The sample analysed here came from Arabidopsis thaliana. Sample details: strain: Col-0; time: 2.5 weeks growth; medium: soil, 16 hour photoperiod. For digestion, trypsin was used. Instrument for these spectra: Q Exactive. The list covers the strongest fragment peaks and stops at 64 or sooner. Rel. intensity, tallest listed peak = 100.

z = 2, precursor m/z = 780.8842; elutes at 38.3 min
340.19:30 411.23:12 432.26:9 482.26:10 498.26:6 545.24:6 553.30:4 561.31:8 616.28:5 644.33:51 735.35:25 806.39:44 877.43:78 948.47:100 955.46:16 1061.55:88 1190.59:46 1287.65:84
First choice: WSPELAAAC(pam)EVWK 90%
Modified residues: propionamide on C9 | Formula: C72H105N17O20S | Calculated mass: 1559.7443 Da | Matched intensity: 93% | Cleavages seen: 9 of 12 | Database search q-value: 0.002 | Observed mass: 1559.754 Da
Ions assigned:
| m/z | ion |
|---|---|
| 340.19 | int(PEL) |
| 411.23 | int(PELA) |
| 432.26 | y3 |
| 561.31 | y4 |
| 644.33 | y11++ |
| 735.35 | y5 |
| 806.39 | y6 |
| 877.43 | y7 |
| 948.47 | y8 |
| 1061.55 | y9 |
| 1190.59 | y10 |
| 1287.65 | y11 |